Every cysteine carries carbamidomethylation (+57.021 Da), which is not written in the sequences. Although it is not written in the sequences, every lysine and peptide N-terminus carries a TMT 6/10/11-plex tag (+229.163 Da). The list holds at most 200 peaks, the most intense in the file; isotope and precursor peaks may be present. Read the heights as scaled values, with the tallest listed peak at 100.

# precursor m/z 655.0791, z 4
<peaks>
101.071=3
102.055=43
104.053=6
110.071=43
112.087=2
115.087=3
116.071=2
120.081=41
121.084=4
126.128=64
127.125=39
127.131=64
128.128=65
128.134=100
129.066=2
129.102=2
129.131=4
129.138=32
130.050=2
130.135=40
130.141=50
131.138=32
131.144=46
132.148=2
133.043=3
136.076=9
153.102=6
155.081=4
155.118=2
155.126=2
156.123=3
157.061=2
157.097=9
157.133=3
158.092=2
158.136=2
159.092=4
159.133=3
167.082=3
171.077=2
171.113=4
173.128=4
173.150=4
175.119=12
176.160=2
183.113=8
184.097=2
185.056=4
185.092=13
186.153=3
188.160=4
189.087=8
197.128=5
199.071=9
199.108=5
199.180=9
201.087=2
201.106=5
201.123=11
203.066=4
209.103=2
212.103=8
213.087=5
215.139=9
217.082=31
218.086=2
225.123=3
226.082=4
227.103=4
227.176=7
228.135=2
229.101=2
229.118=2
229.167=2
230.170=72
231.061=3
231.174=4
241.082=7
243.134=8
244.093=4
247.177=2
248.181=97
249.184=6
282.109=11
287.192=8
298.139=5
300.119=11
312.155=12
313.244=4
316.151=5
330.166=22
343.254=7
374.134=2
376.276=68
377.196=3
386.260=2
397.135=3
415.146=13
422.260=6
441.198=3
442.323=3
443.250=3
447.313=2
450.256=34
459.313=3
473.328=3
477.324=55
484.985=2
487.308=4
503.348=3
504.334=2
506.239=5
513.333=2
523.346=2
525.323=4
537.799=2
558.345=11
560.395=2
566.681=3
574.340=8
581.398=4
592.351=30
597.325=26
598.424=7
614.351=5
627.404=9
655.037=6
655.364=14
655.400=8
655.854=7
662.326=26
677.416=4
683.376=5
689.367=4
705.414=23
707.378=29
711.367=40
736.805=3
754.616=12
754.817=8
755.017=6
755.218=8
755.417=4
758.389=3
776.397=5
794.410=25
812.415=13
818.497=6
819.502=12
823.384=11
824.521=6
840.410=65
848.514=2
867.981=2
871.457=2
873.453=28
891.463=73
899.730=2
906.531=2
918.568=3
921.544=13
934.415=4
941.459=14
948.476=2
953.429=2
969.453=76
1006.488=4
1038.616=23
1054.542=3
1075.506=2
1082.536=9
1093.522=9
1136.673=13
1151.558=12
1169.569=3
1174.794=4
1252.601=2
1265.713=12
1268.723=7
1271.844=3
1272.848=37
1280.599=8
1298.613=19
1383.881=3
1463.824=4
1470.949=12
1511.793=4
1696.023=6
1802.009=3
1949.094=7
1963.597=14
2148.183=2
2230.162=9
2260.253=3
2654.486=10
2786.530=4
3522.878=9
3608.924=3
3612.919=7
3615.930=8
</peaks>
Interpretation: GYFNEELSEILSDPSDDTK - 99%
Elemental formula: C109[13C]8H179N23[15N]2O42
Error: +0.9 ppm
Cleavages seen: 17 of 18
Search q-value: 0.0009
Source protein: Desmoplakin (DSP, P15924)
Position in protein: 2395-2413
Observed mass: 2616.287 Da
Order not shown by the fragments: none
Fragment matches:
- imm(E), 102.055
- imm(F), 120.081
- imm(F)+i, 121.084
- reporter ion, 126.128
- reporter ion, 127.125
- reporter ion, 127.131
- reporter ion, 128.128
- reporter ion, 128.134
- reporter ion, 129.131
- reporter ion, 129.138
- reporter ion, 130.135
- reporter ion, 130.141
- reporter ion, 131.138
- reporter ion, 131.144
- reporter ion+i, 132.148
- imm(Y), 136.076
- int PS-CO, 157.097
- int PS-H2O, 167.082
- int LS-CO, 173.128
- int LS-H2O, 183.113
- int SD-H2O, 185.056
- int PS, 185.092
- int SE-CO, 189.087
- int SE-H2O, 199.071
- int IL-CO, 199.180
- int LS, 201.123
- int SD, 203.066
- int DP, 213.087
- int EL-CO, 215.139
- int SE, 217.082
- int SE+i, 218.086
- int EL-H2O, 225.123
- int NE-H2O, 226.082
- int IL, 227.176
- cleaved tag, 230.170
- int DD, 231.061
- cleaved tag+i, 231.174
- int EL, 243.134
- int NE, 244.093
- int SDP-H2O, 282.109
- b1, 287.192
- int LSD-H2O, 298.139
- int SDP, 300.119
- int ELS-H2O, 312.155
- int LSD, 316.151
- int ELS, 330.166
- y1, 376.276
- int DPSD, 415.146
- a2, 422.260
- int LSEI, 443.250
- b2, 450.256
- y2-H2O, 459.313
- y2, 477.324
- y3-H2O, 574.340
- y3, 592.351
- b3, 597.325
- a4, 683.376
- y4-H2O, 689.367
- y4, 707.378
- b4, 711.367
- y5-H2O, 776.397
- y5, 794.410
- a5, 812.415
- b5-NH3, 823.384
- b5, 840.410
- y6-H2O, 873.453
- y6, 891.463
- a6, 941.459
- b6, 969.453
- y7, 1006.488
- a7, 1054.542
- y8-H2O, 1075.506
- b7, 1082.536
- y8, 1093.522
- b8-H2O, 1151.558
- b8, 1169.569
- b9-H2O, 1280.599
- b9, 1298.613

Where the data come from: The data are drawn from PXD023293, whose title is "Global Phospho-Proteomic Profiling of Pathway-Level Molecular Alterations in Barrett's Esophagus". Species: Homo sapiens. Recorded for this sample: material: esophageal biopsy; multiplexed: Barrett's esophagus, paired adjacent normal and non-Barrett's control biopsies. Proteins were cut into peptides with trypsin. Recorded on Q Exactive HF-X. These are deconvoluted peaks, so an ion of higher charge, the precursor included, can appear at its 1+ m/z.